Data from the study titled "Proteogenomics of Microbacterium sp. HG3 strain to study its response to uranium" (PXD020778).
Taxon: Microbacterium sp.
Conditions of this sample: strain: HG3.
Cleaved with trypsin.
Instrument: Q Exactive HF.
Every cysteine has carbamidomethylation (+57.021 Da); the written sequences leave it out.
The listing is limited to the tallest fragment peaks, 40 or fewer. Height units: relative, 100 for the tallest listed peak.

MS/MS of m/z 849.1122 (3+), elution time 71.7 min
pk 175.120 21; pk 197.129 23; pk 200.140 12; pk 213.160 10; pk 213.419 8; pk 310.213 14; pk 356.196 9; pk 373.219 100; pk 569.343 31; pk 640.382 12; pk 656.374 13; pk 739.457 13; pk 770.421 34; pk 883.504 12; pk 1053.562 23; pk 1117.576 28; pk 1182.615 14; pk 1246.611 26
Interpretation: MAKPVIVATQM[Oxidation]LESM[Oxidation]INSPVPTR
Confidence in the match: 0.90
Could also be: none found
Formula: C109H189N29O34S3; Precursor mass error: +1.3 ppm; Matched intensity: 92%; Bond coverage: 10 of 22; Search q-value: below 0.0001; Observed mass: 2544.315 Da; Residues the ladder does not order: M1-I6, A8-L12, S14-M15, P19-V20, P21-T22
Annotation:
| m/z | ion |
|---|---|
| 175.12 | y1 |
| 197.13 | PV internal |
| 200.14 | AK internal |
| 213.16 | VI internal |
| 310.21 | PVI internal |
| 356.20 | y3-NH3 |
| 373.22 | y3 |
| 569.34 | y5 |
| 640.38 | b6 |
| 656.37 | y6 |
| 739.46 | b7 |
| 770.42 | y7 |
| 883.50 | y8 |
| 1117.58 | y10 |
| 1182.62 | y11-CH4SO |
| 1246.61 | y11 |